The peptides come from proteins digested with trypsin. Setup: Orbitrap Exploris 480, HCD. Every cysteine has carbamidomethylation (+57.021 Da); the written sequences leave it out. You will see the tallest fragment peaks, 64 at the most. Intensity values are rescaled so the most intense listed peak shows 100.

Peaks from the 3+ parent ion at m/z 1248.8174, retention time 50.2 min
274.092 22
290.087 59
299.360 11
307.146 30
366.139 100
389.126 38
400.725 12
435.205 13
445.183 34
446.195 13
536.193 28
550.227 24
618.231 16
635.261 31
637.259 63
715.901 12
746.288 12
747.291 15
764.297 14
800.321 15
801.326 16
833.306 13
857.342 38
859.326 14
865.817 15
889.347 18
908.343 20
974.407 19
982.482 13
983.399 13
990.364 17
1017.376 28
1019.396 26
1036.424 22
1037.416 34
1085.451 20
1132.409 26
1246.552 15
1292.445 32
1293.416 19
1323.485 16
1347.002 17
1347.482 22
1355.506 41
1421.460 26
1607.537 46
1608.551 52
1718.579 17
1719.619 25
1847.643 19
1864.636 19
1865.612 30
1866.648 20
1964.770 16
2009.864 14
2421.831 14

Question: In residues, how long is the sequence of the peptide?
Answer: A total of 32 residues.

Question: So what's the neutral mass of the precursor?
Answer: Evaluating 3 × (m/z − 1.00728) gives 3743.430 Da.

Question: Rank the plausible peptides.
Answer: NNCFVESGQPICGNGM[+15.9949]VEQGEECDCGYSDQCK - 0.90

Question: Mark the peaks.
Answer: 307.146: y(2) +CK; 435.205: y(3) +Q; 550.227: y(4) +D; 637.259: y(5) +S; 800.321: y(6) +Y; 857.342: y(7) +G; 1017.376: y(8) +C; 1132.409: y(9) +D; 1292.445: y(10) +C; 1421.460: y(11) +E; 1607.537: y(13) +GE; 1864.636: y(15) +EQ; 389.126: b(3) +NNC; 536.193: b(4) +F; 635.261: b(5) +V; 764.297: b(6) +E; 908.343: b(8) +SG; 1036.424: b(9) +Q; 1246.552: b(11) +PI; 1718.579: y(14)-NH3; 1847.643: y(15)-NH3; 618.231: b(5)-NH3; 746.288: b(6)-H2O; 747.291: b(6)-NH3; 1019.396: b(9)-NH3; 445.183: internal-ICGN; 1608.551: y(13) isotope